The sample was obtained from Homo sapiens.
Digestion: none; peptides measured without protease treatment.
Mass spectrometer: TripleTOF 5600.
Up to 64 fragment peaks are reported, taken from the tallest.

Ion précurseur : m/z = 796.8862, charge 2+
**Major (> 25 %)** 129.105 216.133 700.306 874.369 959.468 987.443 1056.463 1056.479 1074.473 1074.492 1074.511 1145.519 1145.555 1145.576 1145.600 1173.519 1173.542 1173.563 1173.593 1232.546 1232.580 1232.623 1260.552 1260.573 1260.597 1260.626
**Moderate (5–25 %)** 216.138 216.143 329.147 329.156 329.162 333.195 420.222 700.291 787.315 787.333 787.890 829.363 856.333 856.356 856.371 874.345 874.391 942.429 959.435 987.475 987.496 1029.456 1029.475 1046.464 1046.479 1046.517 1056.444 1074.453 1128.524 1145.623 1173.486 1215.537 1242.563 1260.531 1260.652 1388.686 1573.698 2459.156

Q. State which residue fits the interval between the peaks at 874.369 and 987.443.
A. Gap of 113.074 observed, consistent with residue mass 113.084 for leucine or isoleucine (L/I).

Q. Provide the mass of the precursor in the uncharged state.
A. By the relation M = (m/z − 1.00728) × 2, M is 1591.758 Da.

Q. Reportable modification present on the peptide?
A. No, nothing to report.

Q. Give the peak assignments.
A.
- y2 +KW, 333.20
- y3 +S, 420.22
- b3 +RGD, 329.16
- b7, 700.31
- b8 +S, 787.33
- b9 +S, 874.37
- b10 +L, 987.44
- b11 +S, 1074.47
- b12 +V, 1173.54
- b13 +S, 1260.57
- b14 +K, 1388.69
- b9-H2O, 856.36
- b11-H2O, 1056.46
- b13-H2O, 1242.56
- a11, 1046.48
- a12, 1145.56
- a13, 1232.58
- precursor-H2O^2+, 787.89

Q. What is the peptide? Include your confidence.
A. RGDQGGESSLSVSKW (0.99)

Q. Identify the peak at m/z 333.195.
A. The ion at m/z 333.195 is y2, corresponding to the last 2 residues (KW), charge 1+.

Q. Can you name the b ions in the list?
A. b3, b7, b8, b9, b10, b11, b12, b13 and b14.

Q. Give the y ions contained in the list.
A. y2 and y3.

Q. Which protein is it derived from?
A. Semaphorin-7A (SEMA7A, O75326), residues 267 to 281.